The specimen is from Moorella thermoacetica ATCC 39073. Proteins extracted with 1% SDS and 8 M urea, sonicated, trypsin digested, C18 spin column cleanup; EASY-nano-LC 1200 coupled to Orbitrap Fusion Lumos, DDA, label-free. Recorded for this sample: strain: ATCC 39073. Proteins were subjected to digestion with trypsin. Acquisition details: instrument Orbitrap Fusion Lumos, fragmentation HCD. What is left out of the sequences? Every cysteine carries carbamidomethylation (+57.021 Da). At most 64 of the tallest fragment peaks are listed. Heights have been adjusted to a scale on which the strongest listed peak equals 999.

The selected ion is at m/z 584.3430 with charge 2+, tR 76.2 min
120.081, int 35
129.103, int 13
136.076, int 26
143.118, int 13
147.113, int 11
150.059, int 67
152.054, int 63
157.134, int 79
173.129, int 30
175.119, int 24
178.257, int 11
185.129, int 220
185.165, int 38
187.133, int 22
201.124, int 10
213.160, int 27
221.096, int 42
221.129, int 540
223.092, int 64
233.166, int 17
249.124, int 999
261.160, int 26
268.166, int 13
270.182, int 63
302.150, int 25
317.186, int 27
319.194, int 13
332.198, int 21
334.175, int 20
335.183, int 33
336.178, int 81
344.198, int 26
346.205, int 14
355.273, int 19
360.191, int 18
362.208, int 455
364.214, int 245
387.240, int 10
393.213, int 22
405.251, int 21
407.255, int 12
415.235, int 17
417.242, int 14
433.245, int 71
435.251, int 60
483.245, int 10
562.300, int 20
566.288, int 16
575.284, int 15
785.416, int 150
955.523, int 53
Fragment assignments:
- 175.119: y1 +R
- 575.284: y5
- 785.416: y7 +PL
- 393.213: y7++
- 955.523: y9 +GL
- 213.160: b2 +VL
- 270.182: b3 +G
- 185.165: a2
Assignment: VLGLPLGEVDR
Estimated confidence: probable, 90%
Not ruled out: n/a
Chemical formula: C52H90N14O16
Precursor error: +4.7 ppm
Intensity explained: 10%
Order not shown by the fragments: V1-L2, P5-L6, G7-D10